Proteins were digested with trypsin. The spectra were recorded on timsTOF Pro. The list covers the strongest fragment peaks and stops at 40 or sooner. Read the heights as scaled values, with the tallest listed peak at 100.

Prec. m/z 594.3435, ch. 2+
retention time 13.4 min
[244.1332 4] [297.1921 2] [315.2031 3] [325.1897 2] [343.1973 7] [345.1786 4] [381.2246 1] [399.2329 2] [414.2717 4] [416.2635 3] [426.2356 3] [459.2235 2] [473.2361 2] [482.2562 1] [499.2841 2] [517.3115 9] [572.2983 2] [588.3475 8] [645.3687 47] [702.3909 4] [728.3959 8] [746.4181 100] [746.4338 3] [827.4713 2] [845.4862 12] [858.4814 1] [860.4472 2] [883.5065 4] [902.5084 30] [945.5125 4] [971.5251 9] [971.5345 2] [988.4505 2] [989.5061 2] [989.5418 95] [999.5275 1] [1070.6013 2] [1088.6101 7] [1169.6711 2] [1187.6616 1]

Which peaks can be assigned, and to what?
315.2031 a4, 325.1897 b4-H2O, 343.1973 b4, 345.1786 internal-SGVT, 399.2329 y3-NH3, 416.2635 y3, 517.3115 y4, 588.3475 y5, 645.3687 y6, 746.4181 y7, 827.4713 y8-H2O, 845.4862 y8, 902.5084 y9, 971.5251 y10-H2O, 989.5418 y10, 1070.6013 y11-H2O, 1088.6101 y11

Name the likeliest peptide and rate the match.
* VVSGVTGATQIR - very high, 99%

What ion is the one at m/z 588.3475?
The ion observed at m/z 588.3475 is y5. It represents the last 5 residues (ATQIR), charge 1+.

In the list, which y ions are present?
y3, y4, y5, y6, y7, y8, y9, y10 and y11.